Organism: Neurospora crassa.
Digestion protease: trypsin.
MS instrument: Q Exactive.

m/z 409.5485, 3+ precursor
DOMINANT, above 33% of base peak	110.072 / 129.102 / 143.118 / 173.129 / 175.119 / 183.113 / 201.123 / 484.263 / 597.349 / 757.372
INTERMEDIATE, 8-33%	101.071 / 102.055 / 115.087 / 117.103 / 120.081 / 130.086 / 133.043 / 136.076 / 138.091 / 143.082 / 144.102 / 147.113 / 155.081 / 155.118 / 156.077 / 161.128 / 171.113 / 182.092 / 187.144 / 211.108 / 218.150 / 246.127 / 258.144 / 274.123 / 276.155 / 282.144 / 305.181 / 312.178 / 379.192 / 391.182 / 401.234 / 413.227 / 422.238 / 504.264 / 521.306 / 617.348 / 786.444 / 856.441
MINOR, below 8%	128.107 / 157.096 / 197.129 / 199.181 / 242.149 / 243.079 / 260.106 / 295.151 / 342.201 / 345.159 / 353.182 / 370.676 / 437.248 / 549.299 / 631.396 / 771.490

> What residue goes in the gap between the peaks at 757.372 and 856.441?
A difference of 99.069 is observed; it matches valine (V), residue mass 99.068.

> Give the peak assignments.
a(1): 102.055
immonium H: 110.072
immonium C(cam): 133.043
y(1): 175.119
a(2): 201.123
b(2)-H2O: 211.108
int VAA: 242.149
b(3)-H2O: 282.144
y(2)-NH3: 295.151
y(2): 312.178
int C[Carbamidomethyl]LA: 345.159
b(4)-H2O: 353.182
y(6)-NH3++: 370.676
y(6)++: 379.192
y(3): 413.227
y(4): 484.263
y(10)++: 549.299
y(5): 597.349
y(6): 757.372
y(7): 856.441

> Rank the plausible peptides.
EVAAVC[Carbamidomethyl]LATHR
Estimated probability: 99%

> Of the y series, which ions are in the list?
y1, y2, y3, y4, y5, y6, y7 and y10.

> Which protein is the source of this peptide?
Mitochondrial import inner membrane translocase subunit tim54 (tim54, Q9C0Q7), residues 335 to 345.

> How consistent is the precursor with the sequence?
theoretical_mz=409.5485; error=-0.1 ppm.